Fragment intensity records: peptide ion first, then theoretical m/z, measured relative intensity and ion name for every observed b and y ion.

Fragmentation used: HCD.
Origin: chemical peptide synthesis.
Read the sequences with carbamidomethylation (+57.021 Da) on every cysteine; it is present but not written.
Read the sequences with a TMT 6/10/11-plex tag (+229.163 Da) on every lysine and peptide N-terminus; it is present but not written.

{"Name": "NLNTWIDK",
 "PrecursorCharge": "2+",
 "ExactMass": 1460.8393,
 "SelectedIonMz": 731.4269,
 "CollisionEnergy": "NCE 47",
 "ms2": [[344.213, 999, "b1"], [376.276, 519, "y1"], [457.297, 220, "b2"], [491.303, 130, "y2"], [571.340, 310, "b3"], [604.387, 70, "y3"], [672.388, 130, "b4"], [790.466, 30, "y4"], [858.467, 30, "b5"], [891.514, 10, "y5"]]}

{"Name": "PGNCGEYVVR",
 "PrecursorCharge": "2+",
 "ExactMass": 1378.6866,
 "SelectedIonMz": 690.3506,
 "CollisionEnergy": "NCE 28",
 "ms2": [[175.119, 999, "y1"], [274.187, 70, "y2"], [384.244, 60, "b2"], [498.287, 100, "b3"], [536.319, 519, "y4"], [715.339, 70, "b5"], [722.383, 130, "y6"], [844.382, 589, "b6"], [882.414, 60, "y7"], [996.457, 60, "y8"], [1007.445, 310, "b7"], [1053.478, 90, "y9"], [1106.514, 230, "b8"], [1205.582, 430, "b9"]]}

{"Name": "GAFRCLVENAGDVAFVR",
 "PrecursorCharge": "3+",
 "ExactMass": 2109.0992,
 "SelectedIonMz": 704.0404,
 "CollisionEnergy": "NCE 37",
 "ms2": [[120.081, 350, "imm F"], [175.119, 470, "y1"], [274.187, 50, "y2"], [287.192, 40, "b1"], [331.203, 140, "b4++"], [358.229, 120, "b2"], [411.218, 70, "b5++"], [421.256, 50, "y3"], [467.760, 70, "b6++"], [492.293, 80, "y4"], [505.297, 120, "b3"], [517.294, 80, "b7++"], [581.816, 140, "b8++"], [591.361, 549, "y5"], [638.837, 170, "b9++"], [661.398, 40, "b4"], [674.356, 50, "b10++"], [702.866, 70, "b11++"], [706.388, 40, "y6"], [760.380, 999, "b12++"], [763.410, 140, "y7"], [803.412, 10, "y14++"], [809.914, 130, "b13++"], [834.447, 120, "y8"], [845.433, 130, "b14++"], [918.967, 10, "b15++"], [934.513, 10, "b6"], [948.490, 170, "y9"], [968.501, 40, "b16++"], [1033.581, 20, "b7"], [1077.532, 170, "y10"], [1162.624, 30, "b8"], [1176.601, 90, "y11"], [1276.667, 10, "b9"], [1289.685, 50, "y12"], [1449.715, 50, "y13"], [1519.752, 50, "b12"]]}

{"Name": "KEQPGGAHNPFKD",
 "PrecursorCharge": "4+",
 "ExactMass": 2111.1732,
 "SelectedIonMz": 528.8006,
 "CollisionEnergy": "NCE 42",
 "ms2": [[134.045, 30, "y1"], [294.218, 40, "b1++"], [358.739, 160, "b2++"], [368.216, 70, "y4++"], [421.912, 40, "b8+++"], [422.768, 370, "b3++"], [459.926, 80, "b9+++"], [471.295, 30, "b4++"], [491.303, 370, "y2"], [499.805, 210, "b5++"], [528.316, 999, "b6++"], [563.835, 719, "b7++"], [587.428, 40, "b1"], [632.364, 40, "b8++"], [638.371, 200, "y3"], [689.386, 30, "b9++"], [716.471, 30, "b2"], [735.424, 320, "y4"], [844.529, 60, "b3"], [849.467, 20, "y5"], [1055.625, 30, "b6"], [1126.662, 40, "b7"]]}

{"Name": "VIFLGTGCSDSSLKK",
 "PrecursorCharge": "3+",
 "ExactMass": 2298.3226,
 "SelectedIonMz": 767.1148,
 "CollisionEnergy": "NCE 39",
 "ms2": [[329.239, 999, "b1"], [367.270, 50, "y2++"], [376.276, 320, "y1"], [423.812, 60, "y3++"], [442.323, 609, "b2"], [467.328, 60, "y4++"], [510.845, 649, "y5++"], [568.358, 40, "y6++"], [589.391, 440, "b3"], [611.874, 50, "y7++"], [691.889, 40, "y8++"], [702.475, 180, "b4"], [720.400, 80, "y9++"], [733.534, 80, "y2"], [759.497, 100, "b5"], [770.924, 40, "y10++"], [799.435, 170, "y11++"], [855.977, 100, "y12++"], [860.544, 40, "b6"], [917.566, 30, "b7"], [929.511, 90, "y13++"], [933.650, 30, "y4"], [962.534, 10, "b14++"], [986.053, 70, "y14++"], [1020.682, 60, "y5"], [1135.709, 20, "y6"], [1164.628, 10, "b9"], [1222.741, 20, "y7"], [1279.655, 40, "b10"], [1382.771, 10, "y8"], [1439.793, 20, "y9"]]}